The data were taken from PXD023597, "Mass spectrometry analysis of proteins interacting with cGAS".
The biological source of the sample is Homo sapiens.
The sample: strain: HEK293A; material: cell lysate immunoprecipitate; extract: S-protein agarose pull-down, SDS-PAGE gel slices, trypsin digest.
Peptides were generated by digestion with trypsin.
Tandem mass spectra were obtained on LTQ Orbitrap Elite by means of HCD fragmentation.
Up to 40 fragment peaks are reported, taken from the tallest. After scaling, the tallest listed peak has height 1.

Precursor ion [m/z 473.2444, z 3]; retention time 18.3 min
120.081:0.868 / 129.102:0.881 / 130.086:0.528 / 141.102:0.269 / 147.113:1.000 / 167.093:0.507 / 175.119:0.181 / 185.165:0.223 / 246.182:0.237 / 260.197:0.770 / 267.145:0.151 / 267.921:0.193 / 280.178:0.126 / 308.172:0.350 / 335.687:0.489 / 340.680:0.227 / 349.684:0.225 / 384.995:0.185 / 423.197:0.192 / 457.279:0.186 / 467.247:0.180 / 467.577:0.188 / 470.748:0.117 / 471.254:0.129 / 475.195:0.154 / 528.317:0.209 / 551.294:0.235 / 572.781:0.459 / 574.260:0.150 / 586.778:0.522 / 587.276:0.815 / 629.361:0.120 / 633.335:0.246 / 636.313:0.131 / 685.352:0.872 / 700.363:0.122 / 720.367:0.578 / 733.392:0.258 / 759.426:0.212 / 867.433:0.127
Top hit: H[Carbamidomethyl]LDKFSSYHVK
How sure: low, 45%
Other candidates: [Carbamidomethyl]-HLDKFSSYHVK (very low, 25%)
Marked peaks (first sequence): [(147.113, "y1"), (129.102, "y1-18"), (120.081, "immonium F"), (720.367, "y6"), (130.086, "y1-17"), (586.778, "b9^2"), (167.093, "a1"), (308.172, "b2"), (633.335, "y5"), (246.182, "y2"), (551.294, "b4"), (340.680, "b5-18^2"), (349.684, "b5^2"), (423.197, "b3"), (467.577, "precursor-18^3 isotope"), (467.247, "precursor-18^3"), (475.195, "internal SSYH"), (267.145, "b4-18^2"), (636.313, "b10^2"), (867.433, "y7"), (280.178, "a2")]